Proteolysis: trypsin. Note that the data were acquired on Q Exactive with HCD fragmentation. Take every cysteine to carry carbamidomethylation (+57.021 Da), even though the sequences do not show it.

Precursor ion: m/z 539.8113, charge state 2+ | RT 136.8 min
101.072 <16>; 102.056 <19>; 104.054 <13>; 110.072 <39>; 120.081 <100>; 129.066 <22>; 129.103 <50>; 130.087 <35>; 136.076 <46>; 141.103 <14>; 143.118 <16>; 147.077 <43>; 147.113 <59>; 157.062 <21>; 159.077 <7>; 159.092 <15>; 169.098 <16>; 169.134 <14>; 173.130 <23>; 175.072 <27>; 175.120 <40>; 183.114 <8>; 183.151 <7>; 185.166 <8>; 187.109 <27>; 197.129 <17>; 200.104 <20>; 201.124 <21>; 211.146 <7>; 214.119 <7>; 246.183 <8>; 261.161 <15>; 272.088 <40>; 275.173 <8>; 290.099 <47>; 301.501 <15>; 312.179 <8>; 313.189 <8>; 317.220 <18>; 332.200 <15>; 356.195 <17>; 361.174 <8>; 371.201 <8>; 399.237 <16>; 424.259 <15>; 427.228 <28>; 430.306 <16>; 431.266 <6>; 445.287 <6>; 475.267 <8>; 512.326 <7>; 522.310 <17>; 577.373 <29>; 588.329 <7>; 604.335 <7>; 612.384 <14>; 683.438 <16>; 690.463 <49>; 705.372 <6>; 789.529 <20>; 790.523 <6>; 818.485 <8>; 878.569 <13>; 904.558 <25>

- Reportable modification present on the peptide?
  Negative.

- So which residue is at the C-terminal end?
  K (lysine).

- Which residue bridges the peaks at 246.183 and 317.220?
  Difference 71.037, in line with alanine (A) (residue mass 71.037).

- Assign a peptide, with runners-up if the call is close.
  SSDVLFLAVK
How sure: very high, 99%

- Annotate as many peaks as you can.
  [(120.08, "Imm-F"), (147.11, "y1"), (129.10, "y1-H2O"), (690.46, "y6"), (290.10, "b3"), (147.08, "a2"), (272.09, "b3-H2O"), (130.09, "y1-NH3"), (577.37, "y5"), (175.07, "b2"), (904.56, "y8"), (157.06, "b2-H2O"), (789.53, "y7"), (317.22, "y3"), (430.31, "y4"), (332.20, "FLA internal"), (261.16, "LF internal"), (246.18, "y2"), (431.27, "FLAV internal"), (445.29, "LFLA internal")]

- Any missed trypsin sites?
  Zero missed sites.